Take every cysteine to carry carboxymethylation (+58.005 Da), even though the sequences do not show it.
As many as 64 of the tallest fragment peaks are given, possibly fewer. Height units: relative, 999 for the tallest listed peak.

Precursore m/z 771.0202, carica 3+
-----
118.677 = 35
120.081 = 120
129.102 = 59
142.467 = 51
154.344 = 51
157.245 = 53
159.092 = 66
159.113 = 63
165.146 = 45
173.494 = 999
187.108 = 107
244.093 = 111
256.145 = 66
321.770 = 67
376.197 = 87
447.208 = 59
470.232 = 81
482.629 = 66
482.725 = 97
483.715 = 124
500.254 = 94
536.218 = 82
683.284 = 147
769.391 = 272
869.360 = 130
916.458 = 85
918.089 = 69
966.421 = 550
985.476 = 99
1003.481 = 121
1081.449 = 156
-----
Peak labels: {"y4": 536.218, "y5 +F": 683.284, "y6 +W": 869.360, "y7 +P": 966.421, "y7++": 483.715, "y8 +D": 1081.449, "b5": 500.254, "b8 +PTA": 769.391, "b9 +F": 916.458, "b10 +S": 1003.481, "b3-H2O++": 120.081, "b8-H2O++": 376.197, "b10-H2O": 985.476, "internal SV-CO": 159.113, "internal SV": 187.108, "internal QD": 244.093, "Imm-W": 159.092}
Top candidate: KGAQDPTAFSVQDPWFCEAR, 90%
Elemental formula: C102H147N27O33S
Theoretical neutral mass: 2310.0375 Da
Matched intensity: 57%
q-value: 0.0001
Source protein: Lysine-rich nucleolar protein 1 (KNOP1, Q1ED39)

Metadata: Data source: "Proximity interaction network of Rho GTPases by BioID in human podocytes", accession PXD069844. The sample originates from Homo sapiens. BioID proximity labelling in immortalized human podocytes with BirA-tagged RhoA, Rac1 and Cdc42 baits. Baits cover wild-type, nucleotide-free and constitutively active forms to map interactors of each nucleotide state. The sample: material: immortalized podocytes, streptavidin pulldown. The enzyme used for digestion was trypsin. Acquisition instrument: Orbitrap Fusion.